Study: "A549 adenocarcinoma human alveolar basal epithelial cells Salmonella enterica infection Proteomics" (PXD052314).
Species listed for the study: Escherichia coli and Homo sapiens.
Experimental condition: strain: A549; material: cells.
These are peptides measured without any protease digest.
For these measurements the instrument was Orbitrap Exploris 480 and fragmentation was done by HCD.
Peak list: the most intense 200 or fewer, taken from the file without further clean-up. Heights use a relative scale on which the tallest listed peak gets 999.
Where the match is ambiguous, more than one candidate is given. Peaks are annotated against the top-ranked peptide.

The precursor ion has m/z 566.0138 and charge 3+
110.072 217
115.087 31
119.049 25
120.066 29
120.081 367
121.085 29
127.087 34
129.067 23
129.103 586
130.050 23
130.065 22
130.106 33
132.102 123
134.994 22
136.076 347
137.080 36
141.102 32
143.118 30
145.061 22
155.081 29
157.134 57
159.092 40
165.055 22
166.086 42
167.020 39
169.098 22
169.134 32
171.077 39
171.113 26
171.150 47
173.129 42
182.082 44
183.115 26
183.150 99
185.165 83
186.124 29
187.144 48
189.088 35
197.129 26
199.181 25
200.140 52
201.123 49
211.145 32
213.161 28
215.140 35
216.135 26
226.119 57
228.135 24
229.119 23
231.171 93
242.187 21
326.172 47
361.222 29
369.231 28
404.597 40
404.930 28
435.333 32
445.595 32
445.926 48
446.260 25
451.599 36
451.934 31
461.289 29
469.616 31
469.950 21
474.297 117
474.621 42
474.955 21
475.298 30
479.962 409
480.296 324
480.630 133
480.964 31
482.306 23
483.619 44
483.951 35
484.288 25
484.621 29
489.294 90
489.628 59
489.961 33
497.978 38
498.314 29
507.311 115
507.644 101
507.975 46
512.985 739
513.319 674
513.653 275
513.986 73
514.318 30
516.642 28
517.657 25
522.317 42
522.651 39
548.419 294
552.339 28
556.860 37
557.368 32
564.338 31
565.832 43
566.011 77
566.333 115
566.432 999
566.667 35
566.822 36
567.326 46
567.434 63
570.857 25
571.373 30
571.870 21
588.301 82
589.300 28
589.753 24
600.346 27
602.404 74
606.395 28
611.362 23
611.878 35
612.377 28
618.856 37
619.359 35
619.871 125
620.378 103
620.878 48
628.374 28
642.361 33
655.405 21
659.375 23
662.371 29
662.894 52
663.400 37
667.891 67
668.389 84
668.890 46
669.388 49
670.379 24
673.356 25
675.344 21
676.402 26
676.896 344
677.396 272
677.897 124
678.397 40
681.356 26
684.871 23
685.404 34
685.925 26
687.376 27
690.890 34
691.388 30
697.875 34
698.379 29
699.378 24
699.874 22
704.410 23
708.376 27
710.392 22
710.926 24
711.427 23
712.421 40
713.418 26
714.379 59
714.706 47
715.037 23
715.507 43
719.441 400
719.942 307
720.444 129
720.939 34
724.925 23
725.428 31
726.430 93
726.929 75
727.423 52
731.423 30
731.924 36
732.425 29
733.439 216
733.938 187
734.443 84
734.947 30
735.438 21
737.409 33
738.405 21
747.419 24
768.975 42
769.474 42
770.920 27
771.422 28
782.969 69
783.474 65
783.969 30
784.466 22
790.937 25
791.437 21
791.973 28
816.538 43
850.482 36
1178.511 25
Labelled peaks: 132.102: y1 +L, 231.171: y2 +V, 211.145: b2 +PI, 326.172: b3 +D, 369.231: b6++ +VRR, 474.297: b8++ +PL, 619.871: b10++ +YK, 676.896: b11++ +N, 733.439: b12++ +I, 782.969: b13++ +V, 213.161: y2-H2O, 719.441: b6-H2O, 611.362: b10-NH3++, 667.891: b11-H2O++, 668.389: b11-NH3++, 724.925: b12-NH3++, 183.150: a2, 484.288: internal IDVR, 136.076: imm. Y, 137.080: imm. Y iso1, 620.378: b10++ iso1, 620.878: b10++ iso2, 668.890: b11-NH3++ iso1, 669.388: b11-NH3++ iso2, 677.396: b11++ iso1, 677.897: b11++ iso2, 678.397: b11++ iso3, 720.444: b6-H2O iso1, 725.428: b12-NH3++ iso1, 733.938: b12++ iso1, 734.443: b12++ iso2, 734.947: b12++ iso3, 783.474: b13++ iso1, 783.969: b13++ iso2, 784.466: b13++ iso3
Peptide: PIDVRRPLYKNIVL
Reliability: secure, 99%
Not ruled out: none close
Calculated monoisotopic mass: 1695.0196 Da; Precursor mass error: +0.0 ppm; Bonds covered: 8 of 13; From protein: Actin-related protein 3 (ACTR3, P61158); Organism: Homo sapiens; Measured neutral mass: 1695.020 Da